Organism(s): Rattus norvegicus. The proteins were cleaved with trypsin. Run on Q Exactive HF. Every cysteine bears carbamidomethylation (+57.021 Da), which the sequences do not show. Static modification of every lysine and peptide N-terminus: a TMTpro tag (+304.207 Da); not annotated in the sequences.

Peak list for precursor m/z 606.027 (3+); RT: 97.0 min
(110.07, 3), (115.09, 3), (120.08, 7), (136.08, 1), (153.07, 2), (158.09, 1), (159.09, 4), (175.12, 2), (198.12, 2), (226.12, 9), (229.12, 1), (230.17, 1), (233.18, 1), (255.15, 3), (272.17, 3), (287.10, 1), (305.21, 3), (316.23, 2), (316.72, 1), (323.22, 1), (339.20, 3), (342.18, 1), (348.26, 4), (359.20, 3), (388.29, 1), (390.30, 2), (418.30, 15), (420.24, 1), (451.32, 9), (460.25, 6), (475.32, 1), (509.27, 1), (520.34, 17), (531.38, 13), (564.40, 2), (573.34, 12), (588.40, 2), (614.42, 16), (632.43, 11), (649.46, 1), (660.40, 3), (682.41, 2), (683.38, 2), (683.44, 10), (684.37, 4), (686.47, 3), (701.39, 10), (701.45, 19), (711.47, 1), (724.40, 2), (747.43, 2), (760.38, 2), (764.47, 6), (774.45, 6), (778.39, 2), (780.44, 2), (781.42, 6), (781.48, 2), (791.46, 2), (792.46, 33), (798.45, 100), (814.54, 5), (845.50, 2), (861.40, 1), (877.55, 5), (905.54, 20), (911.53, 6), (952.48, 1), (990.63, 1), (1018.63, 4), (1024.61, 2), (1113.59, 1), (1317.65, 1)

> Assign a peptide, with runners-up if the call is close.
ILTCLLPQLTSPR
How sure: almost certain, 99%

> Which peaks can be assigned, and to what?
y1 at 175.12; y2 at 272.17; y3 at 359.20; y4 at 460.25; y5 at 573.34; y6 at 701.39; y7 at 798.45; y8 at 911.53; y9 at 1024.61; b1 at 418.30; b2 at 531.38; b3 at 632.43; b4 at 792.46; b5 at 905.54; b6 at 1018.63; y1-NH3 at 158.09; y2-NH3 at 255.15; y3-NH3 at 342.18; y6-H2O at 683.38; y6-NH3 at 684.37; y7-H2O at 780.44; y7-NH3 at 781.42; b3-H2O at 614.42; b4-H2O at 774.45; a1 at 390.30; a4 at 764.47; a5 at 877.55; a6 at 990.63; internal-PQ-CO at 198.12; internal-PQ at 226.12; internal-LPQ at 339.20; whole tag at 305.21

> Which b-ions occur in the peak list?
b1, b2, b3, b4, b5 and b6.

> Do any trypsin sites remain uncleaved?
No, none.

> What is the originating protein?
Cullin-associated NEDD8-dissociated protein 1 (Cand1, P97536), residues 176 to 188.

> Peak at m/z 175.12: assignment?
The peak at m/z 175.12 comes from y1, that is, the last residue (R), charge 1+.